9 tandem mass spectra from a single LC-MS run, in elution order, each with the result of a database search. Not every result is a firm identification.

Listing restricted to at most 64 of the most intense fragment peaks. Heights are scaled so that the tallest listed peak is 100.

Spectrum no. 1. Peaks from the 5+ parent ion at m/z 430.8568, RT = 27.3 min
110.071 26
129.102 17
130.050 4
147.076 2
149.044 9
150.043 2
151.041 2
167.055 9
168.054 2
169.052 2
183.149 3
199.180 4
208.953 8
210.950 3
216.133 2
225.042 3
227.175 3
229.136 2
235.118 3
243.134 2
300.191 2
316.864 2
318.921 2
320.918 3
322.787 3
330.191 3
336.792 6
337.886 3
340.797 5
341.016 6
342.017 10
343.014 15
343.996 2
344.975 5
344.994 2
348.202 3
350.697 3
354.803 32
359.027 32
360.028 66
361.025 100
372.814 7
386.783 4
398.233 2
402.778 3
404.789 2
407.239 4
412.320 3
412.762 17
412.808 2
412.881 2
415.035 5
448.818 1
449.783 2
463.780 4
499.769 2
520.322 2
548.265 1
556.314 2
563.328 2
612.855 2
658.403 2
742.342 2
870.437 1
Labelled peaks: y1+ +Q = 147.076, y5+ = 548.265, y7+ +GH = 742.342, y8+ +K = 870.437, y9++ +K = 499.769, y10++ +I = 556.314, y11++ +I = 612.855, b2+ +HP = 235.118, b3+ +L = 348.202, b4++ +H = 243.134, b6++ +SK = 350.697, b7++ +I = 407.239, b8++ +I = 463.780, b9++ +I = 520.322, y1-NH3+ = 130.050, b3-H2O+ = 330.191, b7-H2O++ = 398.233, imm(H) = 110.071
Match: HPLHSKIIIIKKGHAKDSQ (90%)

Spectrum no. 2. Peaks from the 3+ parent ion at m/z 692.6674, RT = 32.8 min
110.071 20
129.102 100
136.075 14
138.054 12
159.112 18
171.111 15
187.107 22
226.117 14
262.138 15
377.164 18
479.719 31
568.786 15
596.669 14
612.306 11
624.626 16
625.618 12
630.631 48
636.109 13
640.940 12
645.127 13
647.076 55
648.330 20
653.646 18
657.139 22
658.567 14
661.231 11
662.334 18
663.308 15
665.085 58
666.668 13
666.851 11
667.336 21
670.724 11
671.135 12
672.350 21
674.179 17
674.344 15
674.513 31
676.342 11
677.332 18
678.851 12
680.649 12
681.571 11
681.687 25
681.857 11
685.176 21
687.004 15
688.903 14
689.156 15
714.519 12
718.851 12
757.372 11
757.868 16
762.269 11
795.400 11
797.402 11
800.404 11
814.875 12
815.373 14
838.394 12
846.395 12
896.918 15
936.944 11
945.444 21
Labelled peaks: y2+ +KD = 262.138, y3+ +D = 377.164, y15++ = 846.395, y16++ +T = 896.918, y17++ +P = 945.444, y17+++ = 630.631, b2+ +VS = 187.107, a2+ = 159.112, imm(H) = 110.071, imm(Y) = 136.075
Match: VSPTGEKVTHTGQVYDDKD (90%)

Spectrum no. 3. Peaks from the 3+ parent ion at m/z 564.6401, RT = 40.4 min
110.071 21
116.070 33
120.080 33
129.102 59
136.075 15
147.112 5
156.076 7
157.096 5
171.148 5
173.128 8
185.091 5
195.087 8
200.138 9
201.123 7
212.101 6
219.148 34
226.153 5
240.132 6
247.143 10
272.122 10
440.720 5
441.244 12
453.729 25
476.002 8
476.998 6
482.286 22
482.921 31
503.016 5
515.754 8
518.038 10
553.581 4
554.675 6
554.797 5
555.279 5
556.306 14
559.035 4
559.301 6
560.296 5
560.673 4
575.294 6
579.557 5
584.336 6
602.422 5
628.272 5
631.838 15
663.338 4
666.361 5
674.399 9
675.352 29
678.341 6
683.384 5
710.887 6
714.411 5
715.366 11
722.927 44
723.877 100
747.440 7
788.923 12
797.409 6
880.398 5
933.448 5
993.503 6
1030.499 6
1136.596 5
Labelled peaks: y1+ +P = 116.070, y5+ = 556.306, y13++ = 710.887, b3+ +DGV = 272.122, b6+ +AKL = 584.336, b11+ = 1136.596, b15++ = 788.923, y2-H2O+ = 226.153, y4-H2O+ = 441.244, y6-H2O+ = 675.352, b11-NH3++ = 560.296, imm(H) = 110.071
Match: DGVAKLSINTHPSQKP (90%)

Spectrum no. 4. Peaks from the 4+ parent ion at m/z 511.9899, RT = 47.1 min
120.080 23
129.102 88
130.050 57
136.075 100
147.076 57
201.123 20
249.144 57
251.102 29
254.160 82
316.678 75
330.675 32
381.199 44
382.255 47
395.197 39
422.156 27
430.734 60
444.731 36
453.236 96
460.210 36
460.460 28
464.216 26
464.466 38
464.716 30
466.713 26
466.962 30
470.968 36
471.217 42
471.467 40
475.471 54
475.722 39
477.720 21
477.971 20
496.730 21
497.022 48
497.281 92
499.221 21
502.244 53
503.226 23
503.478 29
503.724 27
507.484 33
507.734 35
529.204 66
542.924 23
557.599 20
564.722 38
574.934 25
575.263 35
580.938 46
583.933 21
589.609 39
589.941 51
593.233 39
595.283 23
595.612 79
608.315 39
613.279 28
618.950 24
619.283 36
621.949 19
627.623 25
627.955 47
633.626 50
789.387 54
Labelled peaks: y4+ = 497.281, y4++ = 249.144, y5++ +Y = 330.675, y6+ +E = 789.387, y6++ = 395.197, y7++ +V = 444.731, parent-H2O++++ = 507.484, parent-NH3++++ = 507.734, imm(Y) = 136.075
Match: EYGTSCDKTTAVEYNKVH (60%)

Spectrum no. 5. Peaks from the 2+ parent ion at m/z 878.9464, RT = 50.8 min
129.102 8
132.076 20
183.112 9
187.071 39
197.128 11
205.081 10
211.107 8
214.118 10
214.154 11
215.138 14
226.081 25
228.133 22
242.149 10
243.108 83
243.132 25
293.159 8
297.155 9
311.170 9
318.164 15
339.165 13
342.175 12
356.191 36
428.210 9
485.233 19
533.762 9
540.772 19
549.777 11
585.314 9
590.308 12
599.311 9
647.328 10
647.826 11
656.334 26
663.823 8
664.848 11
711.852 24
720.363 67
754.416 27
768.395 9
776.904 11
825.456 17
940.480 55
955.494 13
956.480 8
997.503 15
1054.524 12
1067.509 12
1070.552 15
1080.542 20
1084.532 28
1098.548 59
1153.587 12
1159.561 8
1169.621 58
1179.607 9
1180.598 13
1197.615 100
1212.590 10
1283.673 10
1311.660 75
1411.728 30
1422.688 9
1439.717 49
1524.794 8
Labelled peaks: y2+ +EG = 205.081, y3+ +I = 318.164, y11+ = 1159.561, b2+ +LN = 228.133, b3+ +Q = 356.191, b4+ +E = 485.233, b6+ +LR = 754.416, b7+ +A = 825.456, b8+ +D = 940.480, b9+ +G = 997.503, b10+ +T = 1098.548, b10++ = 549.777, b11+ +V = 1197.615, b11++ = 599.311, b12+ +N = 1311.660, b12++ = 656.334, b13+ +Q = 1439.717, b13++ = 720.363, b14++ +I = 776.904, y2-H2O+ = 187.071, y4-H2O+ = 428.210, b2-NH3+ = 211.107, b3-NH3+ = 339.165, b10-H2O+ = 1080.542, b10-H2O++ = 540.772, b11-H2O+ = 1179.607, b11-NH3+ = 1180.598, b11-H2O++ = 590.308, b12-H2O++ = 647.328, b12-NH3++ = 647.826, b13-NH3+ = 1422.688, b13-NH3++ = 711.852, b14-NH3++ = 768.395, a10+ = 1070.552, a11+ = 1169.621, a12+ = 1283.673, a13+ = 1411.728, internal VN = 214.118, internal QI-CO = 214.154, internal EL-CO = 215.138, internal QI = 242.149, internal NQ = 243.108, internal EL = 243.132, internal VNQ = 342.175
Match: LNQELRADGTVNQIEG (99%)

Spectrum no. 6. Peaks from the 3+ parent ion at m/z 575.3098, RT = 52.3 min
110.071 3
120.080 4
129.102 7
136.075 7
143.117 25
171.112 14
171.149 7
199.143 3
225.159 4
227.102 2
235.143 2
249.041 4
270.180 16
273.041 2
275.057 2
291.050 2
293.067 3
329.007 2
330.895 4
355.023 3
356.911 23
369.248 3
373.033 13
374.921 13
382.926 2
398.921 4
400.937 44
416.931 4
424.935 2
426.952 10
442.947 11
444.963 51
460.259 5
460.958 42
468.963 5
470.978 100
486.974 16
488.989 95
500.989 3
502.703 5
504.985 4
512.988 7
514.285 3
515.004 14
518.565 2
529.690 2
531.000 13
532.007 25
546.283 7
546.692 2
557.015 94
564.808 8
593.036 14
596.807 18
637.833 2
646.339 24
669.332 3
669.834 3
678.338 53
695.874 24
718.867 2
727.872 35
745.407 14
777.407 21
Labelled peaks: y8++ = 460.259, y10++ +GD = 546.283, y11++ +T = 596.807, y12++ +Y = 678.338, y13++ +V = 727.872, y14++ +V = 777.407, b2+ +GI = 171.112, b3+ +V = 270.180, b4+ +V = 369.248, y7-H2O+ = 745.407, y10-CH4SO++ = 514.285, y11-CH4SO++ = 564.808, y12-CH4SO++ = 646.339, y12-H2O++ = 669.332, y13-CH4SO++ = 695.874, y13-H2O++ = 718.867, a2+ = 143.117, imm(Y) = 136.075, y12-H2O++ M+1 = 669.834
Match: GIVVYTGDRTVM(ox)GRIA (90%)

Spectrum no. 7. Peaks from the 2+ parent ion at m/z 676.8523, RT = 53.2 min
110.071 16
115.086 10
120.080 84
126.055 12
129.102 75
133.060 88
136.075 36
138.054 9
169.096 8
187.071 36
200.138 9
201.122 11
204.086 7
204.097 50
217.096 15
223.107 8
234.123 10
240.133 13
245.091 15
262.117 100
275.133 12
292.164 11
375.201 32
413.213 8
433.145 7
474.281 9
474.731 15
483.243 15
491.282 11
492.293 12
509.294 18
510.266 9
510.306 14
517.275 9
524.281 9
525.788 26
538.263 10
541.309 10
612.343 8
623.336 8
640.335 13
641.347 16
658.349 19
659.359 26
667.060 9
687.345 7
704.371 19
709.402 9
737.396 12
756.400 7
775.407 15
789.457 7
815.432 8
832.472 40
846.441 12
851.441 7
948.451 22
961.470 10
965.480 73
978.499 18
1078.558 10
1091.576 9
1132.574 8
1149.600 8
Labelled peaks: y1+ +N = 133.060, y2+ +A = 204.097, y3+ +A = 275.133, y7+ = 687.345, y8+ +K = 815.432, y9+ +Y = 978.499, y10+ +I = 1091.576, b2+ +FN = 262.117, b3+ +I = 375.201, b4+ +Y = 538.263, b6+ +KA = 737.396, b7+ +N = 851.441, b8+ +N = 965.480, b8++ = 483.243, b9+ +I = 1078.558, b10+ +A = 1149.600, y2-NH3+ = 187.071, y9-NH3+ = 961.470, b2-NH3+ = 245.091, b8-NH3+ = 948.451, b8-NH3++ = 474.731, b10-NH3+ = 1132.574, a2+ = 234.123, a4+ = 510.266, a6+ = 709.402, internal KA = 200.138, internal YK = 292.164, internal ANNI = 413.213, imm(F) = 120.080, imm(Y) = 136.075
Match: FNIYKANNIAAN (99%)

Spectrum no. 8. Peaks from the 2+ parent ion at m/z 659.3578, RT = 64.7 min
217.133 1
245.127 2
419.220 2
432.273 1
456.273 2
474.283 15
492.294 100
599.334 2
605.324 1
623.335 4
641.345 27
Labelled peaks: b2+ +PF = 245.127, a2+ = 217.133
Match: PFVLDKDGVSAAV (60%)

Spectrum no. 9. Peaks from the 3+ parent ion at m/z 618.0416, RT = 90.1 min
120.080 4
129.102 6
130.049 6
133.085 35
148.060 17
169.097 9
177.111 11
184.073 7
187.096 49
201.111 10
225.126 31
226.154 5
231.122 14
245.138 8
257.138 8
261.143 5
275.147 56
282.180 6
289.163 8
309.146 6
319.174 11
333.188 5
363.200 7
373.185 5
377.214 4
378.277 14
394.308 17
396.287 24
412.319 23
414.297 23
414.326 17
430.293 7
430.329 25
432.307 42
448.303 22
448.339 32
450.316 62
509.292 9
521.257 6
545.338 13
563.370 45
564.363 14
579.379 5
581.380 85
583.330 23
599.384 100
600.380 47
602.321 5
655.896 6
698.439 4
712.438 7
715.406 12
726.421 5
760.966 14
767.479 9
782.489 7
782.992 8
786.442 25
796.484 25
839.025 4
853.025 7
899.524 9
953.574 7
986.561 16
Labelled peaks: y1+ +E = 148.060, y2+ +L = 261.143, y5+ +RNA = 602.321, y6+ +L = 715.406, y7+ +A = 786.442, y8+ +L = 899.524, y9+ +S = 986.561, b2+ +AP = 169.097, b3+ +L = 282.180, b7+ = 767.479, b9+ +VS = 953.574, b14++ = 760.966, b15++ +A = 796.484, b16++ +L = 853.025, y1-H2O+ = 130.049, imm(F) = 120.080
Match: APLPKFLVSLALRNALE (99%)

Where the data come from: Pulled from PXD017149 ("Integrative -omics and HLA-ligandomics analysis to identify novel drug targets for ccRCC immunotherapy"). The sample is from Homo sapiens. Conditions of this sample: material: tumor tissue; clinical group: clear cell renal cell carcinoma; extract: HLA class II peptides (Tü39 and L243 immunoprecipitation). Undigested sample; no protease applied. How were the spectra acquired? On LTQ Orbitrap, using HCD.